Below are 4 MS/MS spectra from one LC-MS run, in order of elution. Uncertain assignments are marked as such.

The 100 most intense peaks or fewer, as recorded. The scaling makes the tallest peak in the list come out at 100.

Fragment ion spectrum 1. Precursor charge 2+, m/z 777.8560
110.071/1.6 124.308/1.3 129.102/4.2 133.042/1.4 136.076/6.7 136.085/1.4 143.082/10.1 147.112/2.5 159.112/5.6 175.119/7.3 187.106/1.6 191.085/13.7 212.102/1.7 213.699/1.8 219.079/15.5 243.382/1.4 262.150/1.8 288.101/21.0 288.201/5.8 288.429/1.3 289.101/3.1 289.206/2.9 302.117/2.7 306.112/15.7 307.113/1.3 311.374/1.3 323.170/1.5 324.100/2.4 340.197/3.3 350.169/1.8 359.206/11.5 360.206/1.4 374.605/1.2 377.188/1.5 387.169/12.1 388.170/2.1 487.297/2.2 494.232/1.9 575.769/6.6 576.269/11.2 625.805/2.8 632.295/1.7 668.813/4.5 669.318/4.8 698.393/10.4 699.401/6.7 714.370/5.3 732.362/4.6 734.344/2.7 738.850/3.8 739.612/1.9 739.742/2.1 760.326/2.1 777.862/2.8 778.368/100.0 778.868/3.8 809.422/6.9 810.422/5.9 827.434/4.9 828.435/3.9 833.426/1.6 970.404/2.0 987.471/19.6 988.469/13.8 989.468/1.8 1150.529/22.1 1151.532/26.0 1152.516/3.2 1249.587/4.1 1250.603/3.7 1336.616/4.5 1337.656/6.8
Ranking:
  SMSVYC[Carbamidomethyl]T[Formyl]PNKPSR	very likely
Peak assignments:
| m/z | ion |
|---|---|
| 133.042 | immonium C(cam) |
| 136.076 | immonium Y |
| 159.112 | int SV-CO |
| 175.119 | y(1) |
| 187.106 | int SV |
| 191.085 | a(2) |
| 212.102 | int PN |
| 219.079 | b(2) |
| 262.150 | y(2) |
| 288.101 | b(3)-H2O |
| 289.101 | b(3)-H2O 13C |
| 306.112 | b(3) |
| 307.113 | b(3) 13C |
| 324.100 | int YC[Carbamidomethyl] |
| 340.197 | int PNK |
| 350.169 | int SVY |
| 359.206 | y(3) |
| 360.206 | y(3) 13C |
| 387.169 | b(4)-H2O |
| 388.170 | b(4)-H2O 13C |
| 487.297 | y(4) |
| 494.232 | y(8)++ |
| 575.769 | y(9)++ |
| 668.813 | y(11)++ |
| 669.318 | y(11)++ 13C |
| 698.393 | y(6) |
| 699.401 | y(6) 13C |
| 734.344 | y(12)++ |
| 809.422 | y(7)-H2O |
| 810.422 | y(7)-H2O 13C |
| 827.434 | y(7) |
| 828.435 | y(7) 13C |
| 987.471 | y(8) |
| 988.469 | y(8) 13C |
| 989.468 | y(8) 13C2 |
| 1150.529 | y(9) |
| 1151.532 | y(9) 13C |
| 1249.587 | y(10) |
| 1336.616 | y(11) |

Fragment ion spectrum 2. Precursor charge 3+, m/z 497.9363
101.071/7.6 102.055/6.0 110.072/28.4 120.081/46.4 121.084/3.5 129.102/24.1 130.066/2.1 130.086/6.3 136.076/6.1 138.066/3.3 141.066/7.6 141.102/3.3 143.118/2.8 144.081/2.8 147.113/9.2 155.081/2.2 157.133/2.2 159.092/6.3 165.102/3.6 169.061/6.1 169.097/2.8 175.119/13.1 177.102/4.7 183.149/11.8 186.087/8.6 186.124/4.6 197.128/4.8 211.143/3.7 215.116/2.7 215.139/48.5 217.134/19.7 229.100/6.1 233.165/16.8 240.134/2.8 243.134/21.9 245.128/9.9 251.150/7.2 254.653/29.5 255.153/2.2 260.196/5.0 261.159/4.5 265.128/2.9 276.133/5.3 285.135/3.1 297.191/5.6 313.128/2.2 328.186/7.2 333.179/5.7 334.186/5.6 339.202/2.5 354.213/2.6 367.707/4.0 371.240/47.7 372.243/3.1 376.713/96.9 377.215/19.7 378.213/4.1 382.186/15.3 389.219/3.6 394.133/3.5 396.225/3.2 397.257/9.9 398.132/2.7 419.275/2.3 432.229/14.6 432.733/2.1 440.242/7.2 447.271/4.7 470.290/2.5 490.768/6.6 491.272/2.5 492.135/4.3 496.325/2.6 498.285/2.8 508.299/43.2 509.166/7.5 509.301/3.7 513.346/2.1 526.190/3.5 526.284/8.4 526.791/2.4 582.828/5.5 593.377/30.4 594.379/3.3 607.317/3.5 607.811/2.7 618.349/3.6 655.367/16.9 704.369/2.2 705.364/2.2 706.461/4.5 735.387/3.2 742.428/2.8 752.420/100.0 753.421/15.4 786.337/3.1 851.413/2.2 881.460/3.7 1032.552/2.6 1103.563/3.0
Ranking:
  LFQAD[Dehydrated]NDLPVHLK	long shot
  LFQADND[Dehydrated]LPVHLK	long shot
Peak assignments for the first candidate:
| m/z | ion |
|---|---|
| 101.071 | immonium Q |
| 110.072 | immonium H |
| 120.081 | immonium F |
| 121.084 | immonium F 13C |
| 129.102 | y(1)-H2O |
| 130.086 | y(1)-NH3 |
| 147.113 | y(1) |
| 233.165 | a(2) |
| 260.196 | y(2) |
| 261.159 | b(2) |
| 297.191 | y(5)++ |
| 389.219 | b(3) |
| 397.257 | y(3) |
| 496.325 | y(4) |
| 593.377 | y(5) |
| 594.379 | y(5) 13C |
| 607.317 | y(11)-H2O++ |
| 706.461 | y(6) |
| 786.337 | b(7) |
| 1032.552 | y(9) |

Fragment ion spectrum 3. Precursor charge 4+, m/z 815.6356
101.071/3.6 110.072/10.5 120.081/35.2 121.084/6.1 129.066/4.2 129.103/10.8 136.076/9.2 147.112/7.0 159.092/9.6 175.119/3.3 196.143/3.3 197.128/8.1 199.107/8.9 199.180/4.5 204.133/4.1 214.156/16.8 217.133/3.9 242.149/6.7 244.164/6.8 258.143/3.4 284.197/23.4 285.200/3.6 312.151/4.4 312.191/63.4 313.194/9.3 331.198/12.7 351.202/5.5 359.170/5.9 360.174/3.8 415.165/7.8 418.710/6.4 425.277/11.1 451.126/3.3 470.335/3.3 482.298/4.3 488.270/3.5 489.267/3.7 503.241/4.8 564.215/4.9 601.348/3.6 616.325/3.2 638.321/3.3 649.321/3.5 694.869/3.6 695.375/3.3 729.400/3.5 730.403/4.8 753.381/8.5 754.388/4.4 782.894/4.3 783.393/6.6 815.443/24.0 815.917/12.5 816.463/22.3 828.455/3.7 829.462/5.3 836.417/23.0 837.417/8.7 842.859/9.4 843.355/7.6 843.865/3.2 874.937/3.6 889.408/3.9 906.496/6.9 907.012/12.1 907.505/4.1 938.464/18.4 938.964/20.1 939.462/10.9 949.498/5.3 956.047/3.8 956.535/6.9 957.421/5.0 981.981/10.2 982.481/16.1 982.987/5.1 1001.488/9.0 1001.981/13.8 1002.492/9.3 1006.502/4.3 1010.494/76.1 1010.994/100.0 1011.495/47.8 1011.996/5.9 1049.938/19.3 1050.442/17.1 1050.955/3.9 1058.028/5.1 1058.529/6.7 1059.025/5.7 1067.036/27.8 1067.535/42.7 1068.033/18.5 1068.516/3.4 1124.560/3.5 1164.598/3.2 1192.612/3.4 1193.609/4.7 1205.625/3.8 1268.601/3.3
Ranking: unknown

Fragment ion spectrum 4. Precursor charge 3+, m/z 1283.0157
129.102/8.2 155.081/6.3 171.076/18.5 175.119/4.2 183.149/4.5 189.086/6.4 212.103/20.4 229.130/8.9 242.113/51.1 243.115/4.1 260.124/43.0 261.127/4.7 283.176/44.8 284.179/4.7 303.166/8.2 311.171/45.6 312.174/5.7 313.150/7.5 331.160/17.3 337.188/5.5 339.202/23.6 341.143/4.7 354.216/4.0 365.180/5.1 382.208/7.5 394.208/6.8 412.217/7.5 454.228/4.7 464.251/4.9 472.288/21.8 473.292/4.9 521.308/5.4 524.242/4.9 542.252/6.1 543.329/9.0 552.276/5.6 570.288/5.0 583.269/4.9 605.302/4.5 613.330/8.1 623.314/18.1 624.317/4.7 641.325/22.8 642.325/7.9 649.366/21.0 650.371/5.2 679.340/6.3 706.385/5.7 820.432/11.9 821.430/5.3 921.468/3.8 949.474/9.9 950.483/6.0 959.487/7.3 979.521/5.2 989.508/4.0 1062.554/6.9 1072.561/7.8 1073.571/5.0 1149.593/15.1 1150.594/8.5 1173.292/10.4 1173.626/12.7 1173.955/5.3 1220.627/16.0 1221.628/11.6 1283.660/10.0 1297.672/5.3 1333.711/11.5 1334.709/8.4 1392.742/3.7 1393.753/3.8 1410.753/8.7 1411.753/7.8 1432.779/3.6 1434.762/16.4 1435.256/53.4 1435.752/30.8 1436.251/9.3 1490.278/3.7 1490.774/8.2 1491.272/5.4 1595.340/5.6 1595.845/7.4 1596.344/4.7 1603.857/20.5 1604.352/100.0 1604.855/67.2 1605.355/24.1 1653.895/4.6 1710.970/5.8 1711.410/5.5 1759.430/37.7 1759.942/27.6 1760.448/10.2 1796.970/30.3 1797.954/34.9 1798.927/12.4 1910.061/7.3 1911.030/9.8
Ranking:
  TSAAPGGVPLQPQDLEFTKLPN[Ammonia-loss]GLVIASLENYAPLSR	likely
Peak assignments:
| m/z | ion |
|---|---|
| 171.076 | b(2)-H2O |
| 175.119 | y(1) |
| 189.086 | b(2) |
| 212.103 | int PGG |
| 242.113 | b(3)-H2O |
| 243.115 | b(3)-H2O 13C |
| 260.124 | b(3) |
| 261.127 | b(3) 13C |
| 303.166 | a(4) |
| 311.171 | int PGGV |
| 312.174 | int PGGV 13C |
| 313.150 | b(4)-H2O |
| 331.160 | b(4) |
| 339.202 | int PLQ |
| 341.143 | int PQD |
| 365.180 | int LPN[Ammonia-loss]G |
| 454.228 | int PQDL |
| 464.251 | int PN[Ammonia-loss]GLV |
| 472.288 | y(4) |
| 473.292 | y(4) 13C |
| 521.308 | int PGGVPL |
| 524.242 | b(7)-H2O |
| 542.252 | b(7) |
| 543.329 | y(5) |
| 583.269 | int PQDLE |
| 613.330 | a(8) |
| 623.314 | b(8)-H2O |
| 624.317 | b(8)-H2O 13C |
| 641.325 | b(8) |
| 642.325 | b(8) 13C |
| 679.340 | int PLQPQD |
| 706.385 | y(6) |
| 820.432 | y(7) |
| 821.430 | y(7) 13C |
| 949.474 | y(8) |
| 950.483 | y(8) 13C |
| 979.521 | b(11) |
| 1062.554 | y(9) |
| 1149.593 | y(10) |
| 1150.594 | y(10) 13C |
| 1220.627 | y(11) |
| 1221.628 | y(11) 13C |
| 1333.711 | y(12) |
| 1334.709 | y(12) 13C |
| 1432.779 | y(13) |
| 1434.762 | y(26)++ |
| 1435.256 | y(26)++ 13C |
| 1435.752 | y(26)++ 13C2 |
| 1436.251 | y(26)++ 13C3 |
| 1490.278 | y(27)-NH3++ |
| 1490.774 | y(27)-NH3++ 13C |
| 1491.272 | y(27)-NH3++ 13C2 |
| 1595.340 | y(29)-NH3++ |
| 1595.845 | y(29)-NH3++ 13C |
| 1596.344 | y(29)-NH3++ 13C2 |
| 1603.857 | y(29)++ |

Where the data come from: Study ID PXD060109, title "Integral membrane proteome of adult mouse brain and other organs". The sample was prepared from Mus musculus. Conditions of this sample: genotype: wild type; material: heart; extract: integral membrane fraction (carbonate-extracted); time: adult. The enzyme used for digestion was trypsin.